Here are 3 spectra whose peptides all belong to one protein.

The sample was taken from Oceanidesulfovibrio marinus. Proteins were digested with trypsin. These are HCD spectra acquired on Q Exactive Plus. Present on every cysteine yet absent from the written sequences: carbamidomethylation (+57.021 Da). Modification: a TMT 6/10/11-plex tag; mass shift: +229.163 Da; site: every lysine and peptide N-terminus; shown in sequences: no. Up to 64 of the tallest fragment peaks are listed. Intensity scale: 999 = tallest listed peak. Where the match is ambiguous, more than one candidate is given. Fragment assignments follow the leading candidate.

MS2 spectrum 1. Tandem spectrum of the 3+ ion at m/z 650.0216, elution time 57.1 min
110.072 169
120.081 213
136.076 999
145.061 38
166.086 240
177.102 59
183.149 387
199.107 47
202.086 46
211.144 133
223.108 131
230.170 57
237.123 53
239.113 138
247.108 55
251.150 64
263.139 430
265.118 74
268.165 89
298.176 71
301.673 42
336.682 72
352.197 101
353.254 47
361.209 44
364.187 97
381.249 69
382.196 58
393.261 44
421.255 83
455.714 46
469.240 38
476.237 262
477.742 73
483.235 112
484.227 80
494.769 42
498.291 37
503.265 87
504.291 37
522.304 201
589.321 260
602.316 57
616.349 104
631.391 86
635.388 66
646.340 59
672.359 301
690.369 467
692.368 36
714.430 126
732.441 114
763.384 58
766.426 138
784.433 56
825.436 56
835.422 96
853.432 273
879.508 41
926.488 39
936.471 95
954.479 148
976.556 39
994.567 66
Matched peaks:
mz,ion
166.086,y1
263.139,y2
364.187,y3
784.433,y7
994.567,y9
361.209,b1
476.237,b2
589.321,b3
690.369,b4
853.432,b5
954.479,b6
483.235,y4-18
766.426,y7-18
879.508,y8-18
976.556,y9-18
672.359,b4-18
835.422,b5-18
936.471,b6-18
825.436,a5
926.488,a6
183.149,PI-28 internal
199.107,TP internal
211.144,PI internal
237.123,TY-28 internal
239.113,HT internal
247.108,TY-18 internal
251.150,LH internal
265.118,TY internal
268.165,PIG internal
352.197,LHT internal
381.249,PIGI internal
421.255,GILH internal
631.391,PIGILH internal
110.072,imm H
120.081,imm F
136.076,imm Y
230.170,tag ion
Sequence: MDITYTPIGILHTPF
Conf.: 99%

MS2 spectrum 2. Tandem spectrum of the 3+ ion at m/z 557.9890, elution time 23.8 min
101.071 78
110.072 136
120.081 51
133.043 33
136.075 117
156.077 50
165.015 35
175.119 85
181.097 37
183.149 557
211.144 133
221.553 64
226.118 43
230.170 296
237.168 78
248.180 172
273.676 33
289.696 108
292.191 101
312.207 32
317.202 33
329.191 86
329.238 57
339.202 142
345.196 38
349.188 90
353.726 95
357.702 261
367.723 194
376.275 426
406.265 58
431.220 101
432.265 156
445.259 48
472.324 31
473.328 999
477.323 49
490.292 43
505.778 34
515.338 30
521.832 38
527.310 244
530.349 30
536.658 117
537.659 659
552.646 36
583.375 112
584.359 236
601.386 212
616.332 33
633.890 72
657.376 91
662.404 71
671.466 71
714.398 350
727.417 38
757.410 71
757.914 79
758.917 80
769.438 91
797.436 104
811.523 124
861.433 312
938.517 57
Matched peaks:
mz,ion
376.275,y1
473.328,y2
237.168,y2(2+)
601.386,y3
811.523,y5
406.265,y5(2+)
432.265,b2
657.376,b4
714.398,b5
861.433,b6
583.375,y3-18
584.359,y3-17
797.436,b6-64
536.658,precursor-64(3+)
339.202,PIQ internal
101.071,imm Q
230.170,tag ion
Sequence: TTPQGM(ox)PIQPK
Conf.: 99%

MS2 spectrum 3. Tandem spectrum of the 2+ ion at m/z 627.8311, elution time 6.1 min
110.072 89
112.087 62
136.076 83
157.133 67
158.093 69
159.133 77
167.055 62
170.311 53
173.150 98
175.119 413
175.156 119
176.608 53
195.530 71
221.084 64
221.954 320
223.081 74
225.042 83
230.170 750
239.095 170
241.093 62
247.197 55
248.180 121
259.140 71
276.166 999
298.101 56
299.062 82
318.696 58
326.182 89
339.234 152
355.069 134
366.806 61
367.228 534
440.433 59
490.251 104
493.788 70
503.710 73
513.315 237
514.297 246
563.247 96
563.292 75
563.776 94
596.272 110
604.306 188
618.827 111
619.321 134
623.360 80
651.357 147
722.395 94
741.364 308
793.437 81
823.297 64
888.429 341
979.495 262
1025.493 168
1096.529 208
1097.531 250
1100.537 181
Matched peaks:
mz,ion
175.119,y1
276.166,y2
604.306,y6
741.364,y7
888.429,y8
367.228,b1
514.297,b2
651.357,b3
722.395,b4
793.437,b5
979.495,b7
490.251,b7(2+)
158.093,y1-17
259.140,y2-17
339.234,a1
623.360,a3
618.827,precursor-18(2+)
619.321,precursor-17(2+)
110.072,imm H
112.087,imm R-17
230.170,tag ion
Sequence: HFHAAGETR
Conf.: 99%

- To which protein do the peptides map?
  tRNA (N6-threonylcarbamoyladenosine(37)-N6)-methyltransferase TrmO (tsaA, A0A6P1ZCM4).

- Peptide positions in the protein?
  MDITYTPIGILHTPF (1-15), TTPQGMPIQPK (16-26), HFHAAGETR (59-67).

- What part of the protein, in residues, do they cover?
  Of the 173 residues in the protein, the peptides cover 35, or 20%.